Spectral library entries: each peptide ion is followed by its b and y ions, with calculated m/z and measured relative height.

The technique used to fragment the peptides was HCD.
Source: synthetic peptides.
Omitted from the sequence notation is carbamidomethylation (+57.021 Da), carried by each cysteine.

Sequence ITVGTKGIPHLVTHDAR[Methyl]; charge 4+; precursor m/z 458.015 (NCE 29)
(189.135,0.11) y1
(215.139,0.43) b2
(256.632,0.11) y4++
(260.172,0.97) y2
(307.156,0.20) y5++
(353.861,0.30) y9+++
(356.690,0.12) y6++
(375.199,0.22) y3
(413.233,0.25) y7++
(453.261,0.15) y12+++
(481.762,0.27) y8++
(486.944,0.11) y13+++
(502.798,0.20) b10++
(505.951,0.84) y14+++
(512.258,0.24) y4
(530.288,0.73) y9++
(538.974,0.98) y15+++
(572.657,1.00) y16+++
(586.830,0.04) y10++
(613.305,0.76) y5
(615.341,0.41) y11++
(657.393,0.17) b7
(679.389,0.20) y12++
(712.374,0.91) y6
(729.912,0.13) y13++
(758.423,0.48) y14++
(770.477,0.04) b8
(825.458,0.41) y7
(962.517,0.04) y8
(1059.569,0.19) y9

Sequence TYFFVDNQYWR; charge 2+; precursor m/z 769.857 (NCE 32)
(175.119,0.17) y1
(265.118,1.00) b2
(361.198,0.13) y2
(412.187,0.33) b3
(524.262,0.14) y3
(559.255,0.04) b4
(652.320,0.09) y4
(766.363,0.51) y5
(881.390,0.73) y6
(980.458,0.74) y7
(1127.527,0.68) y8
(1274.595,0.58) y9

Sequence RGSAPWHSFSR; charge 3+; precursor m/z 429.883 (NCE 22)
(175.119,0.05) y1
(214.130,0.06) b2
(235.130,0.03) b5++
(262.151,0.02) y2
(317.159,0.52) y5++
(328.169,0.05) b6++
(372.199,0.35) b4
(396.699,0.43) b7++
(409.219,0.17) y3
(410.198,0.04) y6++
(440.215,0.17) b8++
(458.725,0.04) y7++
(469.252,0.07) b5
(494.243,0.06) y8++
(496.251,1.00) y4
(537.759,0.32) y9++
(557.265,0.02) b10++
(566.270,0.22) y10++
(633.310,0.36) y5
(655.331,0.45) b6
(819.390,0.04) y6